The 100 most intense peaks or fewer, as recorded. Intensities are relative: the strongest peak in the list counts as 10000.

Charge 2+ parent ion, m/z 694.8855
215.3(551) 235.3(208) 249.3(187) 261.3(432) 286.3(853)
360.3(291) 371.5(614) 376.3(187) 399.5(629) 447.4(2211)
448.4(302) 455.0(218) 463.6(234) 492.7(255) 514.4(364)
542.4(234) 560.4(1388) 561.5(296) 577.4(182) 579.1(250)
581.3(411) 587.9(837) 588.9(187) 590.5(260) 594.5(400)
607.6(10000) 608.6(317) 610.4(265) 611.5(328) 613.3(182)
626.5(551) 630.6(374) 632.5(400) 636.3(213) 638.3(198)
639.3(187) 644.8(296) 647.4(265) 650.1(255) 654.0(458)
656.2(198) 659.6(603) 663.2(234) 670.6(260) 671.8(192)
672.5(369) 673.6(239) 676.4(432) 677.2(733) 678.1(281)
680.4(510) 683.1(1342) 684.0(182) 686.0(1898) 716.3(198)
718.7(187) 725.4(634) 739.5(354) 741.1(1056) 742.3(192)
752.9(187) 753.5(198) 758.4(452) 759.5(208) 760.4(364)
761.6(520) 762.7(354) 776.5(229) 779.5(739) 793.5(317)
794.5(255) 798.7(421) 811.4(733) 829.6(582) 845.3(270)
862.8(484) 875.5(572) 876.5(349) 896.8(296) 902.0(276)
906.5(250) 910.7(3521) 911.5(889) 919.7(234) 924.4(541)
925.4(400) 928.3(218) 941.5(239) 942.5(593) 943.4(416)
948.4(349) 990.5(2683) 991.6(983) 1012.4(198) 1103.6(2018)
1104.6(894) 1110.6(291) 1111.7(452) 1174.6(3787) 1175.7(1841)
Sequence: TLAIDDSILSVNK - firm
Calculated mass: 1387.7559 Da | Share of listed intensity explained: 40% | Precursor neutral mass: 1387.756 Da
Assignments:
- y11+, 1174.6
- y9+, 990.5
- y4+, 447.4
- y10+, 1103.6
- prec-H2O++, 686.0
- y11+ isotope, 1175.7
- y5+, 560.4
- y9+ isotope, 991.6
- y10+ isotope, 1104.6
- b3+, 286.3
- y11++, 587.9
- b8-H2O+, 811.4
- b4+, 399.5
- b9+, 942.5
- b8+, 829.6
- y8+, 875.5
- b2+, 215.3
- y2+, 261.3
- b9+ isotope, 943.4
- b5+, 514.4
- y8+ isotope, 876.5
- y4+ isotope, 448.4
- y5+ isotope, 561.5
- y3+, 360.3
- b11-H2O+, 1110.6
- y5-H2O+, 542.4

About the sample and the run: Species in the dataset: Bathymodiolus thermophilus and Bathymodiolus azoricus. Sample conditions: material: gill tissue. The peptides result from digestion with trypsin. Fragments were measured at unit resolution, so match them within 0.5 m/z.